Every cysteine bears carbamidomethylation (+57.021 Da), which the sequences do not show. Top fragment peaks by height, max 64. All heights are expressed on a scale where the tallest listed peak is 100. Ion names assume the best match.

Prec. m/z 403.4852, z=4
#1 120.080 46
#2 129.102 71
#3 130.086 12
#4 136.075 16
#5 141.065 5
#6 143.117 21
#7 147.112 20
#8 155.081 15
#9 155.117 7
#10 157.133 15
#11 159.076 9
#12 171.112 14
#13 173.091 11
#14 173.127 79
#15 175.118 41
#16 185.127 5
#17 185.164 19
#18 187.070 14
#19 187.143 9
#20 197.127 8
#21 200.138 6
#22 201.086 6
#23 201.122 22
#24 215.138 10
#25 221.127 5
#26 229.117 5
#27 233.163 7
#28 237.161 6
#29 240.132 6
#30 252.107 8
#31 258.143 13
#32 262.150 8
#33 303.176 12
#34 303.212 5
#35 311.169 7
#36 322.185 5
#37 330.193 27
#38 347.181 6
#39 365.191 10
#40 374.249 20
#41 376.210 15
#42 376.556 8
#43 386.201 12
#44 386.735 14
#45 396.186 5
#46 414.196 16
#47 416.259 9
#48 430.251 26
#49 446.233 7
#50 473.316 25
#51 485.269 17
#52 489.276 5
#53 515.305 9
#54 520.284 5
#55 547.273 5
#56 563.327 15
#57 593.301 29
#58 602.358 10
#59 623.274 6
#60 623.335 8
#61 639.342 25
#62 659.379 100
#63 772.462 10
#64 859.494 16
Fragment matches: y1 = 175.118; y4++ = 237.161; GLS-H2O internal = 240.132; GLS internal = 258.143; y2 = 303.212; b7-H2O++ = 311.169; y6++ = 330.193; y3 = 374.249; KGEA internal = 386.201; y7++ = 386.735; y8++ = 430.251; y4 = 473.316; b5 = 485.269; y10++ = 515.305; y5 = 602.358; b7 = 639.342; y6 = 659.379; y7 = 772.462; y8 = 859.494
Best candidate: VKGEAPGLSIGEVAKR
P(correct): 99%
PTMs: none; Share of listed intensity explained: 38%; Backbone bonds with an ion: 11 of 15; Taxon: Sparus aurata; Measured neutral mass: 1609.912 Da; Order taken from the database: V1-A5

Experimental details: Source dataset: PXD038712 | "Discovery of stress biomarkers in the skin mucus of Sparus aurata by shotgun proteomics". The analysed material came from Sparus aurata. Sample conditions: material: skin mucus; treatment: hypoxia. Protease used: trypsin. The mass spectrometer used for acquisition was Q Exactive.